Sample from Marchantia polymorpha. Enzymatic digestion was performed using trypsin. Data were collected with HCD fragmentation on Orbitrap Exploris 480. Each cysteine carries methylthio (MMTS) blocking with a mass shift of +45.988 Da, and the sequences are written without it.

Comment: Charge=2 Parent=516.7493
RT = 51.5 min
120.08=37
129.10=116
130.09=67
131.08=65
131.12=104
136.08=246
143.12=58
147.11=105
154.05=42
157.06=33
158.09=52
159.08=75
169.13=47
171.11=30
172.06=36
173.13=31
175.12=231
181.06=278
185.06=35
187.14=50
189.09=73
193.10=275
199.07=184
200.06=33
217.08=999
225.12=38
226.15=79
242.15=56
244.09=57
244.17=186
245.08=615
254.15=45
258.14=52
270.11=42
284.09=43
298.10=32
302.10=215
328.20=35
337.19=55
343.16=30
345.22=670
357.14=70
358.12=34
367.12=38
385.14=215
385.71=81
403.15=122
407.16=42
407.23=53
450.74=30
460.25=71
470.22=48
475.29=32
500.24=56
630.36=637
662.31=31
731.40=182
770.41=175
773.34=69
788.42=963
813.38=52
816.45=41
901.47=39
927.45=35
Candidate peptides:
1) DEGTIGDGLR 0.99
Modifications: none; Elemental formula: C41H69N13O18; Monoisotopic mass: 1031.4884 Da; Explained intensity: 65%; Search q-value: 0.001; Protein match: Phosphatidylinositol-3,4,5-trisphosphate 3-phosphatase (Mp_6g11400, A0AAF6BQX2); Species: Marchantia polymorpha; Order taken from the database: D1-E2, I5-G6, G8-L9
Marked peaks: 131.08 [GT-28 internal] | 143.12 [IG-28 internal] | 158.09 [y1-17] | 159.08 [GT internal] | 171.11 [IG internal] | 175.12 [y1] | 217.08 [a2] | 245.08 [b2] | 284.09 [b3-18] | 302.10 [b3] | 328.20 [y3-17] | 343.16 [IGDG internal] | 345.22 [y3] | 385.14 [b4-18] | 385.71 [y8-18^2] | 403.15 [b4] | 460.25 [y4] | 500.24 [y5-17] | 630.36 [y6] | 731.40 [y7] | 770.41 [y8-18] | 788.42 [y8]